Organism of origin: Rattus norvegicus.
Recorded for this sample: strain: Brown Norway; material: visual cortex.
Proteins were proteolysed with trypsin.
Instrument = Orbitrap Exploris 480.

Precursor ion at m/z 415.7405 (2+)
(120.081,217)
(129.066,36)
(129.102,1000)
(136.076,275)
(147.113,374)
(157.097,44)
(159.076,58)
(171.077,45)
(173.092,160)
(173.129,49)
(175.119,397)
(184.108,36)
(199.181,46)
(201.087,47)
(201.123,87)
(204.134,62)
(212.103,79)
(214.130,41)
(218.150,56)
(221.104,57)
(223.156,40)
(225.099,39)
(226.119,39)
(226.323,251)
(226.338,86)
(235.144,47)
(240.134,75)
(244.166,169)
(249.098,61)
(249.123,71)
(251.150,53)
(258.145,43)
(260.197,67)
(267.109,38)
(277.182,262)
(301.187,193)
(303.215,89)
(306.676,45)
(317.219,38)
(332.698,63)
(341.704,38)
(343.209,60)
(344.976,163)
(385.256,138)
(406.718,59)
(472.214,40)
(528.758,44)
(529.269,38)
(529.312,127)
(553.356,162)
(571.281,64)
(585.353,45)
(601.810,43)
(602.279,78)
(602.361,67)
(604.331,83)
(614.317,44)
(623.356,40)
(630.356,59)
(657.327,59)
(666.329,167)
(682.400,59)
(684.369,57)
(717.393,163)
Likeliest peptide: ISTPERK (confidence 0.98)
Mods: none
Theoretical neutral mass: 829.4658 Da
Precursor error: +0.8 ppm
Bonds covered: 5 of 6
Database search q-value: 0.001
Protein match: Microtubule-associated protein (Map2, A0A8I6GHK9)
Location: 1605-1611
Order not shown by the fragments: P4-E5
Fragment matches:
(120.081,217) [?]
(129.066,36) [?]
(129.102,1000) [y1-H2O]
(136.076,275) [?]
(147.113,374) [y1]
(157.097,44) [?]
(159.076,58) [?]
(171.077,45) [?]
(173.092,160) [?]
(173.129,49) [a2]
(175.119,397) [?]
(184.108,36) [?]
(199.181,46) [?]
(201.087,47) [?]
(201.123,87) [b2]
(204.134,62) [?]
(212.103,79) [?]
(214.130,41) [?]
(218.150,56) [?]
(221.104,57) [?]
(223.156,40) [?]
(225.099,39) [?]
(226.119,39) [?]
(226.323,251) [?]
(226.338,86) [?]
(235.144,47) [?]
(240.134,75) [?]
(244.166,169) [?]
(249.098,61) [?]
(249.123,71) [?]
(251.150,53) [?]
(258.145,43) [?]
(260.197,67) [?]
(267.109,38) [?]
(277.182,262) [?]
(301.187,193) [?]
(303.215,89) [y2]
(306.676,45) [y5-H2O^2+]
(317.219,38) [?]
(332.698,63) [?]
(341.704,38) [?]
(343.209,60) [?]
(344.976,163) [?]
(385.256,138) [?]
(406.718,59) [?]
(472.214,40) [?]
(528.758,44) [?]
(529.269,38) [?]
(529.312,127) [y4]
(553.356,162) [?]
(571.281,64) [?]
(585.353,45) [?]
(601.810,43) [?]
(602.279,78) [?]
(602.361,67) [?]
(604.331,83) [?]
(614.317,44) [?]
(623.356,40) [?]
(630.356,59) [y5]
(657.327,59) [?]
(666.329,167) [?]
(682.400,59) [?]
(684.369,57) [b6]
(717.393,163) [y6]